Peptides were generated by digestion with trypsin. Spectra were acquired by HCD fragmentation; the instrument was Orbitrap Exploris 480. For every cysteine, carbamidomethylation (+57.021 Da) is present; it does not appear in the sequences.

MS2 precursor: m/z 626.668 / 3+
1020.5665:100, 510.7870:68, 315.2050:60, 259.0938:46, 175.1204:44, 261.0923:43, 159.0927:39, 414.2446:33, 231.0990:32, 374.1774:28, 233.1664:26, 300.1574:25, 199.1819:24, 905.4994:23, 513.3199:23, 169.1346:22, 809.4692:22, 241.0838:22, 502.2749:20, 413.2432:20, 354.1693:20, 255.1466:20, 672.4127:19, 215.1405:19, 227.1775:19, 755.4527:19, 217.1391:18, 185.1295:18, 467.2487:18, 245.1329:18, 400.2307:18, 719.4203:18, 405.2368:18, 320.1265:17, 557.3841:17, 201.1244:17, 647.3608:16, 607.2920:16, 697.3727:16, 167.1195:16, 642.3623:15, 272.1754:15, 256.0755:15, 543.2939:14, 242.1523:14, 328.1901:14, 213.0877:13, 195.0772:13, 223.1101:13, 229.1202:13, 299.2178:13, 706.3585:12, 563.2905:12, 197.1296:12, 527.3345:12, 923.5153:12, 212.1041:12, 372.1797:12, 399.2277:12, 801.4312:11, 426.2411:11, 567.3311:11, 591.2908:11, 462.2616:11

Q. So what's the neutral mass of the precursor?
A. 1876.982 Da, the result of (m/z minus 1.00728) times 3.

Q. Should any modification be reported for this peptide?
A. No, nothing to report.

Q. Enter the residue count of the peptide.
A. Peptide length = 16 residues.

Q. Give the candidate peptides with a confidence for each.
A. EELLMEIPNHDALVVR, almost certain

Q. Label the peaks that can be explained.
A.
y9	1020.5665
y9++	510.7870
b2	259.0938
y1	175.1204
int ME	261.0923
a2	231.0990
int LME	374.1774
int DAL	300.1574
int LL-CO	199.1819
y8-H2O	905.4994
y7	809.4692
b2-H2O	241.0838
y9-NH3++	502.2749
b3-H2O	354.1693
y6	672.4127
int LL	227.1775
int LM-CO	217.1391
int AL	185.1295
b4-H2O	467.2487
int LM	245.1329
y7++	405.2368
y5	557.3841
y12++	697.3727
y8	923.5153
int PN	212.1041
b3	372.1797
int DALV	399.2277
y10++	567.3311
y8++	462.2616

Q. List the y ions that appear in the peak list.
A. y1, y5, y6, y7, y8, y9, y10 and y12.

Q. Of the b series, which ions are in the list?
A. b2 and b3.